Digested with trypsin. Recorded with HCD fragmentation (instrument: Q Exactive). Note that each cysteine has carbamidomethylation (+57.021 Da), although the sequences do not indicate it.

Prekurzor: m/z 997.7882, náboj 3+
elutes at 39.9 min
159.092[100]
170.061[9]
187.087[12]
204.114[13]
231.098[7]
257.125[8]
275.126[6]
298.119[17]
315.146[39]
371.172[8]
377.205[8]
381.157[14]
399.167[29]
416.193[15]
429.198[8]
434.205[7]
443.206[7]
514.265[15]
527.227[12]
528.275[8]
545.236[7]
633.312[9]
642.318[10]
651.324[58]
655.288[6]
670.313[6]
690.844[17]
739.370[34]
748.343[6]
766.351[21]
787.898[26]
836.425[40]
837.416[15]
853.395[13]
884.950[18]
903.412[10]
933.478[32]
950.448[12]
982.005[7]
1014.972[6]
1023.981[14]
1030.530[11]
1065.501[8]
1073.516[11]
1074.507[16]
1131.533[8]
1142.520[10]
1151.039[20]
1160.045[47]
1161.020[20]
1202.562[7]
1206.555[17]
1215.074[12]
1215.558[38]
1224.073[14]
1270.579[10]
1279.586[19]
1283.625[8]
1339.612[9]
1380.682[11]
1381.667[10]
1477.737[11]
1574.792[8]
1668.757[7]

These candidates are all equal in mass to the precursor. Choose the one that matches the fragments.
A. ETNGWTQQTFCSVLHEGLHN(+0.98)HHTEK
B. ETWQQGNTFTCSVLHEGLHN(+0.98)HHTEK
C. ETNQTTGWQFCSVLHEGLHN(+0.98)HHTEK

B - ETWQQGNTFTCSVLHEGLHN(+0.98)HHTEK. Count of matched b and y ions: 11 for A, 17 for B and 10 for C.

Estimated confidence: 99%
Annotated peaks: imm W = 159.092; b2 = 231.098; int(QQ) = 257.125; int(HH) = 275.126; int(WQ) = 315.146; y3 = 377.205; b3-H2O = 399.167; int(TWQ) = 416.193; y7-H2O 2+ = 443.206; y4 = 514.265; b4-H2O = 527.227; b4 = 545.236; y5-H2O = 633.312; y5 = 651.324; b5-H2O = 655.288; y11 2+ = 670.313; y6-H2O = 748.343; y6 = 766.351; y7 = 903.412; y16 2+ = 950.448; y17-H2O 2+ = 1014.972; y17 2+ = 1023.981; y18-H2O 2+ = 1065.501; y9 = 1073.516; y18 2+ = 1074.507; y19 2+ = 1131.533; y20-H2O 2+ = 1151.039; y20 2+ = 1160.045; y10 = 1202.562; y21-NH3 2+ = 1215.558; y21 2+ = 1224.073; y22-NH3 2+ = 1279.586; y11 = 1339.612